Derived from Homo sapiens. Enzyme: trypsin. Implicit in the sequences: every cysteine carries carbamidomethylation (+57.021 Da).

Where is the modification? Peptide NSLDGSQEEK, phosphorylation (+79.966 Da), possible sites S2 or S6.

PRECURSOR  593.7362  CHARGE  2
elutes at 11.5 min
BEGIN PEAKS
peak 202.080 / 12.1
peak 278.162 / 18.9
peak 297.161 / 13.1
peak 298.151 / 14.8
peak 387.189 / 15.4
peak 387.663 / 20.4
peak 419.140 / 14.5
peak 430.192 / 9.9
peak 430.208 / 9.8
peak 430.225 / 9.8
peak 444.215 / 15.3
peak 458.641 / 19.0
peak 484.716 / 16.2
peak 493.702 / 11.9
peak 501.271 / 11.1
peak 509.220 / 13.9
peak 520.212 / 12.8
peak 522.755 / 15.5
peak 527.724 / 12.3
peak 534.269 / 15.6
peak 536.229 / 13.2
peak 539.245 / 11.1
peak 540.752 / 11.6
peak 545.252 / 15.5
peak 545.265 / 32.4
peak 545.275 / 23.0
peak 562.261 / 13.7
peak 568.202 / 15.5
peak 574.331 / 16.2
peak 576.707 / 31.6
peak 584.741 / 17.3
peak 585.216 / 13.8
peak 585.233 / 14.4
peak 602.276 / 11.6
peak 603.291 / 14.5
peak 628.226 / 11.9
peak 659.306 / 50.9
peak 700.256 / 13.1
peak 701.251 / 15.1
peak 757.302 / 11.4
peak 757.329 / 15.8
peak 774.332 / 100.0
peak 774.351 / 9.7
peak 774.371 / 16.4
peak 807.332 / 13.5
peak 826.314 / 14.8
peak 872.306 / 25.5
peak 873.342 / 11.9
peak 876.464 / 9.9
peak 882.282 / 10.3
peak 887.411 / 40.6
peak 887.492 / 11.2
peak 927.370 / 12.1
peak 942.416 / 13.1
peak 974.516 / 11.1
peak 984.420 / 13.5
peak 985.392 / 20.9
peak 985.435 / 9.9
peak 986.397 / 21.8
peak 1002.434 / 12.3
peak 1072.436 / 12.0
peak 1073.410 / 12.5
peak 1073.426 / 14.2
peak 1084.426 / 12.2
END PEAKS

The observation of y5+ at 700.256, y7+ at 872.306 and y8+ at 985.392 is consistent with S6 and inconsistent with S2. The modification is located at S6, i.e. NSLDGS[Phospho]QEEK.

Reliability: 0.99
Peaks accounted for: 202.08 [b2+], 297.16 [b3-H2O+], 387.19 [y3-H2O+], 387.66 [y7-H3PO4++], 430.19 [b4+], 444.22 [y8-H3PO4++], 584.74 [prec-H2O++], 585.22 [prec-NH3++], 602.28 [y5-H3PO4+], 659.31 [y6-H3PO4+], 700.26 [y5+], 774.33 [y7-H3PO4+], 872.31 [y7+], 887.41 [y8-H3PO4+], 985.39 [y8+], 986.40 [y8+ M+1], 1072.44 [y9+]